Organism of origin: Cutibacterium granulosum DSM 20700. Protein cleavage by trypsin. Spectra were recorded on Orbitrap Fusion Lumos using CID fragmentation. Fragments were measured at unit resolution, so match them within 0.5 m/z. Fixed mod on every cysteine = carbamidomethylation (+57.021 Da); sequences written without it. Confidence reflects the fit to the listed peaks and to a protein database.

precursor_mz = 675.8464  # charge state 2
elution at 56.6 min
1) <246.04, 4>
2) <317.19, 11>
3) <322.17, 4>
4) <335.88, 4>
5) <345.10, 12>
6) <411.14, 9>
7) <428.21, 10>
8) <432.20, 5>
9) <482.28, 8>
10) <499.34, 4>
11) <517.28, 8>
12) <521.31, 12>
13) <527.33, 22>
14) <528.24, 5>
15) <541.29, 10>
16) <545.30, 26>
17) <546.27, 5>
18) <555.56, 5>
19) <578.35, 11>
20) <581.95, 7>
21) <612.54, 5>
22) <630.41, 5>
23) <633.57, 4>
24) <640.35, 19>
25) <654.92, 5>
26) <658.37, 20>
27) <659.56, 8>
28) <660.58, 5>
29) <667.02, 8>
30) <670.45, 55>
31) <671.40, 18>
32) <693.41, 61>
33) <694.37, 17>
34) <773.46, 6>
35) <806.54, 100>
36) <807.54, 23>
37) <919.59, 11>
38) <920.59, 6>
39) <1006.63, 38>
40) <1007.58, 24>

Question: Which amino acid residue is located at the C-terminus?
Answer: Arginine, written R.

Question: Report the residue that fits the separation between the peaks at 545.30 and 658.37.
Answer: The step is 113.07; leucine or isoleucine (L/I) has residue mass 113.08 and matches it.

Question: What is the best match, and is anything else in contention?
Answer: {"GMGVSIIDGGAAFR": 0.99}

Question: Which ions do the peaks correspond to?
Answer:
- y8, 806.54
- y7, 693.41
- y10, 1006.63
- b6, 545.30
- y10 isotope, 1007.58
- y8 isotope, 807.54
- b6-18, 527.33
- b7, 658.37
- b7-18, 640.35
- y7 isotope, 694.37
- b4, 345.10
- y5, 521.31
- y6, 578.35
- y9, 919.59
- a4, 317.19
- parent-18^2+, 667.02
- b7 isotope, 659.56
- a6, 517.28
- y12^2+, 581.95
- b8, 773.46
- y9 isotope, 920.59
- b5, 432.20
- b6 isotope, 546.27
- a7, 630.41
- b3, 246.04
- y2, 322.17

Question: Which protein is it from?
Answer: 1,4-alpha-glucan branching enzyme (H641_02187, U1FF86), residues 30 to 43.

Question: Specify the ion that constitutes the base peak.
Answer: m/z 806.54, ion y8, the last 8 residues (IDGGAAFR), charge 1+.

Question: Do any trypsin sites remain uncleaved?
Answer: Zero missed sites.

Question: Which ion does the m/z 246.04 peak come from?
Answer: The ion observed at m/z 246.04 is b3. It represents the first 3 residues (GMG), charge 1+.